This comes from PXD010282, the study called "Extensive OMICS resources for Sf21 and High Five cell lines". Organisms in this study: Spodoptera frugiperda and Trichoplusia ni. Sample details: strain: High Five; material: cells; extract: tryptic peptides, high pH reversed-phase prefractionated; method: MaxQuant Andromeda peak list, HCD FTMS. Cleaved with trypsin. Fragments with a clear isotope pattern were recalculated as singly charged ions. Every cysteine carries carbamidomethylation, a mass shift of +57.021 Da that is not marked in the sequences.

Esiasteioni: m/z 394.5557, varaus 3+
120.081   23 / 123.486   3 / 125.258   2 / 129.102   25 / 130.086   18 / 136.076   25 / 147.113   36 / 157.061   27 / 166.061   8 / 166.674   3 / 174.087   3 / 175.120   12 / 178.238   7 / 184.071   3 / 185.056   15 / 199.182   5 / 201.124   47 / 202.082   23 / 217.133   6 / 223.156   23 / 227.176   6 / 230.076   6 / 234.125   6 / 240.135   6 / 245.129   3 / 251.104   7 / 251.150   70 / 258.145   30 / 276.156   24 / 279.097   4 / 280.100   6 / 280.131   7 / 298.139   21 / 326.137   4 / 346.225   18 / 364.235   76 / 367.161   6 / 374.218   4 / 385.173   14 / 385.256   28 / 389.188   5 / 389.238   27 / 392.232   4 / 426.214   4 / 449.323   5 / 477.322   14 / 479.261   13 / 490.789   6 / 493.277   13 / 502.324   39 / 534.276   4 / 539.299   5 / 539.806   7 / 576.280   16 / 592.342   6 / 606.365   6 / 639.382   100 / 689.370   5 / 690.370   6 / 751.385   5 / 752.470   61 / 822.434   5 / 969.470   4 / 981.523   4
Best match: SNDILHLIEK
Confidence: 65%
Lower-ranked matches: SNDIIHLIEK (confidence 35%)
Leucine and isoleucine cannot be told apart here.
Observed mass: 1180.645 Da
Assignments under the best match: 129.102 [y1-H2O], 130.086 [y1-NH3], 147.113 [y1], 174.087 [a2], 184.071 [b2-H2O], 185.056 [b2-NH3], 202.082 [b2], 258.145 [y2-H2O], 276.156 [y2], 364.235 [int. ILH], 389.238 [y3], 479.261 [int. DILH], 490.789 [y8++], 493.277 [int. HLIE], 502.324 [y4], 539.299 [y9-NH3++], 639.382 [y5], 752.470 [y6]